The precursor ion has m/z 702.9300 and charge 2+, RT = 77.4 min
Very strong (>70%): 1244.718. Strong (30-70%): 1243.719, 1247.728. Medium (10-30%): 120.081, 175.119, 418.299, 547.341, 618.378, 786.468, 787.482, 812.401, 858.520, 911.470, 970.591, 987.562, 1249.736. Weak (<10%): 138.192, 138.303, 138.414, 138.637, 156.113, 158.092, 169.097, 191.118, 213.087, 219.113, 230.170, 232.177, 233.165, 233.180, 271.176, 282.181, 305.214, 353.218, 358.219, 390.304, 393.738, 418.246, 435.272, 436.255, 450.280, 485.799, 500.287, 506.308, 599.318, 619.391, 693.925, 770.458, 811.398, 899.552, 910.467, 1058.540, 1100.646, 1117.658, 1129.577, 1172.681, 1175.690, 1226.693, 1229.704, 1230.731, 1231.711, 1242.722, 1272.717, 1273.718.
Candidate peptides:
1. [TMTpro]-IEAPALAFLR [0.99]
Calculated mass: 1403.8461 Da; Precursor error: -0.5 ppm; Intensity explained: 39%; Bond coverage: 8 of 9; Protein match: Volume-regulated anion channel subunit LRRC8A (Lrrc8a, Q80WG5); Protein positions: 483-492; Organism: Mus musculus
Explained peaks: 175.119 is y1 | 435.272 is y3 | 506.308 is y4 | 619.391 is y5 | 787.482 is y7 | 858.520 is y8 | 987.562 is y9 | 418.299 is b1 | 547.341 is b2 | 618.378 is b3 | 786.468 is b5 | 899.552 is b6 | 970.591 is b7 | 1117.658 is b8 | 1230.731 is b9 | 158.092 is y1-NH3 | 271.176 is y2-NH3 | 418.246 is y3-NH3 | 770.458 is y7-NH3 | 390.304 is a1 | 693.925 is p-H2O++ | 282.181 is int. PAL | 353.218 is int. APAL | 500.287 is int. PALAF | 120.081 is immonium F | 305.214 is cleaved tag

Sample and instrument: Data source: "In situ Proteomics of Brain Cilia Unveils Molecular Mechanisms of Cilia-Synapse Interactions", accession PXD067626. Sample from Mus musculus. Sample conditions: extract: streptavidin-enriched biotinylated proteins; fraction: fraction 10. The digest was prepared with trypsin. Spectra were acquired by HCD fragmentation.